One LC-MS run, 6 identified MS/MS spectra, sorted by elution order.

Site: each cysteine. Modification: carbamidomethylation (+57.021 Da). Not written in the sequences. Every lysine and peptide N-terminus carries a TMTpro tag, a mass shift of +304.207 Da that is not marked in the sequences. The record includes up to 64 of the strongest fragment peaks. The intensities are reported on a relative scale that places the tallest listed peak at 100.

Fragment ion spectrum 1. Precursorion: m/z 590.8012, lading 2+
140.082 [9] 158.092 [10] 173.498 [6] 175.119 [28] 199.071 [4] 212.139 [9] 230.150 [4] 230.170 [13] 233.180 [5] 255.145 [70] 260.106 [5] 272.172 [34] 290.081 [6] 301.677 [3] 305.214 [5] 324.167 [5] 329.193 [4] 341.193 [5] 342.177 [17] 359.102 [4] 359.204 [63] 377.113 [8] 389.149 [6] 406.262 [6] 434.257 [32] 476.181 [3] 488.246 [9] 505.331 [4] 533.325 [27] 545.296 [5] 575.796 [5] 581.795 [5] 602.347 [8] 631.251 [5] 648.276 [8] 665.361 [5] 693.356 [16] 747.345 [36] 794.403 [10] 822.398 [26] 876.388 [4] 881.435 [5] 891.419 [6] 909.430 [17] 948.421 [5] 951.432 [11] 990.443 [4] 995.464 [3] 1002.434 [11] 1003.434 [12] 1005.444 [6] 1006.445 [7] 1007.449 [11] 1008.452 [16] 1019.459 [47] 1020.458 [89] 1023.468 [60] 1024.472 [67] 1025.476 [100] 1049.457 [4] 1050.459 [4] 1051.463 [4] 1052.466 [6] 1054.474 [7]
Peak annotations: y1 175.119 | y2 272.172 | y3 359.204 | y4 488.246 | y5 648.276 | y6 747.345 | b1 434.257 | b2 533.325 | b3 693.356 | b4 822.398 | b5 909.430 | y1-NH3 158.092 | y2-NH3 255.145 | y3-H2O 341.193 | y3-NH3 342.177 | y5-NH3 631.251 | b5-H2O 891.419 | a1 406.262 | a2 505.331 | a3 665.361 | a4 794.403 | a5 881.435 | precursor-H2O 2+ 581.795 | int. VC 260.106 | int. CE 290.081 | int. CES-H2O 359.102 | int. CES 377.113 | int. VCE 389.149 | int. VCES 476.181 | tag ion 305.214
ID: EVCESPR (0.99)

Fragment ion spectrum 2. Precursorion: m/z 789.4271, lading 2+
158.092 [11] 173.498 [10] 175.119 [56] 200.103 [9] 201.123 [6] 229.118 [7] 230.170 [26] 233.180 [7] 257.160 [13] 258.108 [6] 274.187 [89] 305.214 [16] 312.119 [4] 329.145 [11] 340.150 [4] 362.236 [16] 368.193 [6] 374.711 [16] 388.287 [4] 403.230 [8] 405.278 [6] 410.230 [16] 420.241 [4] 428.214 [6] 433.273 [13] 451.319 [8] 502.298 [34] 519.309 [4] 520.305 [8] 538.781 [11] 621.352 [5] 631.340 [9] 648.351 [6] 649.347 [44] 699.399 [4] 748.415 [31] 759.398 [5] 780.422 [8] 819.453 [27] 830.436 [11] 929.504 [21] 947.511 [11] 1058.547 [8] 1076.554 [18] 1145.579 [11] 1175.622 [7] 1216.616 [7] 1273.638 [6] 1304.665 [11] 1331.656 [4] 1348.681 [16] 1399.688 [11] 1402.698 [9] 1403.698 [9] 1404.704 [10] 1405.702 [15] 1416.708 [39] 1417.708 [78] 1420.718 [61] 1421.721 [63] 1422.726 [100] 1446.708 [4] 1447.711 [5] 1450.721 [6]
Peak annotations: y1 175.119 | y2 274.187 | y4 502.298 | y5 631.340 | y7 759.398 | y8 830.436 | b4 748.415 | b5 819.453 | b7 947.511 | b8 1076.554 | b8 2+ 538.781 | b10 1304.665 | y1-NH3 158.092 | y2-NH3 257.160 | b7-H2O 929.504 | b8-H2O 1058.547 | precursor-H2O 2+ 780.422 | int. AGA 200.103 | int. EAG 258.108 | int. EAGA 329.145 | tag ion 305.214
ID: ASREAGAEEVVR (0.85); alternatively ASREAGAEVEVR (0.05)

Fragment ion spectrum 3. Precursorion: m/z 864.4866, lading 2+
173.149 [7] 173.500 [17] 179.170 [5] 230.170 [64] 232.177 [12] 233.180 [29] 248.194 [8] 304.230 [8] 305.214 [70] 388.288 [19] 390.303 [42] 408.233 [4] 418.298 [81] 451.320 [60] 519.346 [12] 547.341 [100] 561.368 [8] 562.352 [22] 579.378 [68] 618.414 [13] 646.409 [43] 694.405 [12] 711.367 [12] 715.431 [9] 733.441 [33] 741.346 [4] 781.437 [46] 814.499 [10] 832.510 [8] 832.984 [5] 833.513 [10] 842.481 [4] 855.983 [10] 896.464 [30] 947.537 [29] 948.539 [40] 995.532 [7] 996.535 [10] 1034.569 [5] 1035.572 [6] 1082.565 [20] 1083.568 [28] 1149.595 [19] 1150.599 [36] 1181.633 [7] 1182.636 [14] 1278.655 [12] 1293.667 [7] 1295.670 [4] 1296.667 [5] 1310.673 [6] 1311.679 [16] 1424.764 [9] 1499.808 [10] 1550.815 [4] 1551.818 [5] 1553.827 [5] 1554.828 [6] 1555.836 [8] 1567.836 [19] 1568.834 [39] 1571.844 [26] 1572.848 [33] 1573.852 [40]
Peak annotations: y1 451.320 | y2 579.378 | y3 694.405 | y4 781.437 | y5 896.464 | y6 995.532 | y7 1082.565 | y8 1181.633 | y9 1310.673 | b1 418.298 | b2 547.341 | b3 646.409 | b4 733.441 | b5 832.510 | b6 947.537 | b7 1034.569 | b8 1149.595 | y2-H2O 561.368 | y2-NH3 562.352 | b4-H2O 715.431 | b5-H2O 814.499 | a1 390.303 | a2 519.346 | a3 618.414 | tag ion 305.214 | b7 13C 1035.572
ID: LEVSVDSDQK (0.99)

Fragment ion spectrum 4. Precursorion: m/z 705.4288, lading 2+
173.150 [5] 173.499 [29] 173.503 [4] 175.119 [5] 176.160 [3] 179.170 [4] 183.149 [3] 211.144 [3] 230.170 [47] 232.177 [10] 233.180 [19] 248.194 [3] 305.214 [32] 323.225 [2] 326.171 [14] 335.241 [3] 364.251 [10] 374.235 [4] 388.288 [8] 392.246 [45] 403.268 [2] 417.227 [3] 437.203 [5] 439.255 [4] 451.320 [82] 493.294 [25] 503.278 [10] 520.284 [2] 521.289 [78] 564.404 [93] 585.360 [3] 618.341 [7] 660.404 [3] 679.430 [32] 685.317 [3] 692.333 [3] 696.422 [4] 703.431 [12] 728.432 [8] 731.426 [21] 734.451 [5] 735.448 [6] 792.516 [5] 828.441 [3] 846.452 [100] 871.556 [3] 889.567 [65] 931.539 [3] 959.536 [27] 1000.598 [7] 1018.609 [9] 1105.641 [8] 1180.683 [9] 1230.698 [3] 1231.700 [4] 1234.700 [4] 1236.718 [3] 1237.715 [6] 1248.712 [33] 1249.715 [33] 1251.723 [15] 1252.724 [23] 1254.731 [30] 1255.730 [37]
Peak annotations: y1 451.320 | y2 564.404 | y3 679.430 | y4 792.516 | y5 889.567 | y6 1018.609 | b1 392.246 | b2 521.289 | b3 618.341 | b4 731.426 | b5 846.452 | b6 959.536 | y5-H2O 871.556 | y6-H2O 1000.598 | b2-H2O 503.278 | b5-H2O 828.441 | a1 364.251 | a2 493.294 | a4 703.431 | a6 931.539 | precursor-H2O 2+ 696.422 | int. PL-CO 183.149 | int. PL 211.144 | int. PLD 326.171 | int. PLDI 439.255 | tag ion 305.214
ID: SEPLDIK (0.99)

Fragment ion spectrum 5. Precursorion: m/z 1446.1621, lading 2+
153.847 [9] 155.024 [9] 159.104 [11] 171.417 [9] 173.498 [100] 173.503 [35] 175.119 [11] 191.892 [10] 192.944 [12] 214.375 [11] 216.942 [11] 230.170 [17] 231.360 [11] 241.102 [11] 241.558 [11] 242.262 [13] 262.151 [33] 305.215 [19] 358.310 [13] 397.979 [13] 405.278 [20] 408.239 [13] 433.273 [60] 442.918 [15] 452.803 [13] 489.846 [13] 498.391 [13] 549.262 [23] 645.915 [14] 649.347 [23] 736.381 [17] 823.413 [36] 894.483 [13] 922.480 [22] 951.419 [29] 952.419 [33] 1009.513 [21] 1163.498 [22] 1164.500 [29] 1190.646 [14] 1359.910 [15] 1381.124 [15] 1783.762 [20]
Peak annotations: y1 175.119 | y2 262.151 | y5 549.262 | y8 951.419 | y10 1163.498 | b1 433.273 | b3 649.347 | b4 736.381 | b5 823.413 | b6 922.480 | b7 1009.513 | a1 405.278 | a6 894.483 | tag ion 305.215 | y8 13C 952.419 | y10 13C 1164.500
ID: QSESSVSTPSASFEPDICESAESR (0.90)

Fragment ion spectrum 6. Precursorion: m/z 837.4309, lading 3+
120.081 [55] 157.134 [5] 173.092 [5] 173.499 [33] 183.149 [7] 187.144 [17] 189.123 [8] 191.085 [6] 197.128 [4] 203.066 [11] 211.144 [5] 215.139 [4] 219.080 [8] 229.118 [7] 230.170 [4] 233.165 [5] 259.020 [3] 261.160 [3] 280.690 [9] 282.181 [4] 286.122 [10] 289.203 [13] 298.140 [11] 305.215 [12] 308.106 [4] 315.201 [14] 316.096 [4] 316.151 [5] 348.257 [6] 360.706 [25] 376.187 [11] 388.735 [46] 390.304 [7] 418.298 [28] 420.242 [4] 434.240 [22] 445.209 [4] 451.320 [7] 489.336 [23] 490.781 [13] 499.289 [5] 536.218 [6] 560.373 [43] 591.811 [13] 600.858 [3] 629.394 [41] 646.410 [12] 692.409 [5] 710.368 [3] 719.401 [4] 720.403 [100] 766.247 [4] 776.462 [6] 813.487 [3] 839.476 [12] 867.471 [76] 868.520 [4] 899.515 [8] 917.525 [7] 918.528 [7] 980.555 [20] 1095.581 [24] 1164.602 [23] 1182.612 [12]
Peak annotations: y3 376.187 | b1 418.298 | b5 867.471 | b7 1095.581 | b8 1182.612 | y8-H2O 2+ 499.289 | y10-H2O 2+ 591.811 | b8-H2O 1164.602 | a1 390.304 | a5 839.476 | int. SVE 316.151
ID: IQM(+15.99)SSVESQNALLRQENSR (0.90)

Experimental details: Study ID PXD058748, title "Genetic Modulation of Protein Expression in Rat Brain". The analysed material came from Rattus norvegicus. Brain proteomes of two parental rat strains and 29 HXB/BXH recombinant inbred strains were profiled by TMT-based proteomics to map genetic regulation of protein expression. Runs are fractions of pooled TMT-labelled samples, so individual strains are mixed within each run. Sample conditions: material: whole brain. The protein sample was treated with trypsin for digestion. Mass spectrometer Orbitrap Fusion, fragmentation HCD.